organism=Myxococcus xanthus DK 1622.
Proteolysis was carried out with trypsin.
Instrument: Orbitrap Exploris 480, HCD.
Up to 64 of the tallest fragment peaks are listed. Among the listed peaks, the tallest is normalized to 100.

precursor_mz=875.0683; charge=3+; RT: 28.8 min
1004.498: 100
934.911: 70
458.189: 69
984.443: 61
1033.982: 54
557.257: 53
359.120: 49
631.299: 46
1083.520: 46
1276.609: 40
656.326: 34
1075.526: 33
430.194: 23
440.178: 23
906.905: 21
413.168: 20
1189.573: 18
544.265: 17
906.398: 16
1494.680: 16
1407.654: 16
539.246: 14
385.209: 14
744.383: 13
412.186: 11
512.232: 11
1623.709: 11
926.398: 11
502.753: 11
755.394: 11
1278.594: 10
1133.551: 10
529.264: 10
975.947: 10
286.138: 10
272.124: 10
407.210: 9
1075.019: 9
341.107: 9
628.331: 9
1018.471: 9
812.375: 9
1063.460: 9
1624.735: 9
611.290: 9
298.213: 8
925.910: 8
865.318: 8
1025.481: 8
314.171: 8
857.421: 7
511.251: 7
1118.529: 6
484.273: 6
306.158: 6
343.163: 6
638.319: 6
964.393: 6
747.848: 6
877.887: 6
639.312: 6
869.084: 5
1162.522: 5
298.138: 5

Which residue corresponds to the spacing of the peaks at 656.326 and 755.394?
That is a gap of 99.068, so it matches valine (V) (residue mass 99.068).

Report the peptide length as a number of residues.
It has 25 residues.

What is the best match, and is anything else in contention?
1. GDADVVVVGGMESMSNAPYISHTMR [confident]

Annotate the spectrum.
306.158  y2 +MR
407.210  y3 +T
544.265  y4 +H
631.299  y5 +S
744.383  y6 +I
1004.498  y8 +PY
502.753  y8(2+)
1075.526  y9 +A
1189.573  y10 +N
1276.609  y11 +S
1407.654  y12 +M
1494.680  y13 +S
747.848  y13(2+)
812.375  y14(2+) +E
877.887  y15(2+) +M
906.398  y16(2+) +G
934.911  y17(2+) +G
984.443  y18(2+) +V
1033.982  y19(2+) +V
1083.520  y20(2+) +V
359.120  b4
458.189  b5 +V
557.257  b6 +V
656.326  b7 +V
755.394  b8 +V
529.264  y9-H2O(2+)
925.910  y17-H2O(2+)
926.398  y17-NH3(2+)
341.107  b4-H2O
440.178  b5-H2O
539.246  b6-H2O
638.319  b7-H2O
430.194  a5
628.331  a7
286.138  ADV internal
298.213  VVV internal
314.171  DVV internal
385.209  ADVV internal
906.905  y16(2+) iso1